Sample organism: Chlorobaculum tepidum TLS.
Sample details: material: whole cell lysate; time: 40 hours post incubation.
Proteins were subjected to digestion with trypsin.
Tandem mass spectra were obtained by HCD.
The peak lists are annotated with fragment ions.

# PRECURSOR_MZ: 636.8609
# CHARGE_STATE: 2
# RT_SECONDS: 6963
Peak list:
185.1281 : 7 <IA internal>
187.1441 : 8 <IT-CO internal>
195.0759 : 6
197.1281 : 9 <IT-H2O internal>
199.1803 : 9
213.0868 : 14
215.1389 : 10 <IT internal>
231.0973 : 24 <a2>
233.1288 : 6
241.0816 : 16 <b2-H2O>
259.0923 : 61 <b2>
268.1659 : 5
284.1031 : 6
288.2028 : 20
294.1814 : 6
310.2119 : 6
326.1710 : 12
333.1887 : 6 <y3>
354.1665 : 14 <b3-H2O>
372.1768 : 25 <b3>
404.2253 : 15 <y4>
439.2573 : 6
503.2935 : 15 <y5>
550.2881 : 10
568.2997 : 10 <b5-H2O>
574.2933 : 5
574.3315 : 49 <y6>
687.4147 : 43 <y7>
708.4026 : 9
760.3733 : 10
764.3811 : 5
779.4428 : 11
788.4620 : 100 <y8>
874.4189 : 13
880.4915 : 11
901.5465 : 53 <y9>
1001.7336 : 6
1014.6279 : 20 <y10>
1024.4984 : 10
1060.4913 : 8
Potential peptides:
  EEIITIAVAGTR (prob. 99%)
Backbone bonds with an ion: 8 of 11
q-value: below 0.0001
Protein: 2-isopropylmalate synthase (leuA-2, Q8KAP9)
Protein's organism: Chlorobaculum tepidum
Precursor neutral mass: 1271.707 Da